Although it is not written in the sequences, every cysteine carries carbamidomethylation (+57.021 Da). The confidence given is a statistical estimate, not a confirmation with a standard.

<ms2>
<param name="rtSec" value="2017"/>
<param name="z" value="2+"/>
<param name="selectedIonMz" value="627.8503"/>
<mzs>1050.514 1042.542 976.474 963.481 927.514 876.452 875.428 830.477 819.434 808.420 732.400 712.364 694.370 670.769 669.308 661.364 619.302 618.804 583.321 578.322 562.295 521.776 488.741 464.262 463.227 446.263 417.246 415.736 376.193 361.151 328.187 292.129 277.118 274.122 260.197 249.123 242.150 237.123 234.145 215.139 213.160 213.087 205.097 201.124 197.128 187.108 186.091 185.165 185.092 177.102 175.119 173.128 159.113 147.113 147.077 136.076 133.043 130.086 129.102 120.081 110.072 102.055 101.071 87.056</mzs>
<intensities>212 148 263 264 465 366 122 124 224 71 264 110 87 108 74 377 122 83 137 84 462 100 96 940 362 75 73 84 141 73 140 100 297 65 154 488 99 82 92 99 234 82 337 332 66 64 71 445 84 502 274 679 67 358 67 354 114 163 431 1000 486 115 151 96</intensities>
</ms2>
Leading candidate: VLDNDIPEVIK
Confidence in the match: 95%
Competing matches: none
Chemical formula: C56H95N13O19
Precursor error: -0.5 ppm
Explained intensity: 27%
Source protein: Uncharacterized protein (GL50803_00137748, A8B2T3)
Protein positions: 968-978
Organism: Giardia intestinalis
Marked peaks: imm(N) 87.06; imm(E) 102.06; y1-H2O 129.10; y1-NH3 130.09; y1 147.11; a2 185.17; b2 213.16; y2 260.20; b3 328.19; y8++ 464.26; y9++ 521.78; y10++ 578.32; y8 927.51; y9 1042.54

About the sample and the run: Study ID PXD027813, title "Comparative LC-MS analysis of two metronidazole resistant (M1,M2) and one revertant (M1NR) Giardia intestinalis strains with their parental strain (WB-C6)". The sample originates from Giardia lamblia ATCC 50803. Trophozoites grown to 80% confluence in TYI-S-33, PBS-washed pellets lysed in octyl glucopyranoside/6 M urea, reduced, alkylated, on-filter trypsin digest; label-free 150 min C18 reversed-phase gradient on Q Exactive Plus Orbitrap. Recorded for this sample: material: trophozoite cells; medium: TYI-S-33; strain: WB-C6; genotype: parental, metronidazole sensitive. The digest was prepared with trypsin. MS instrument: Q Exactive Plus | fragmentation: HCD.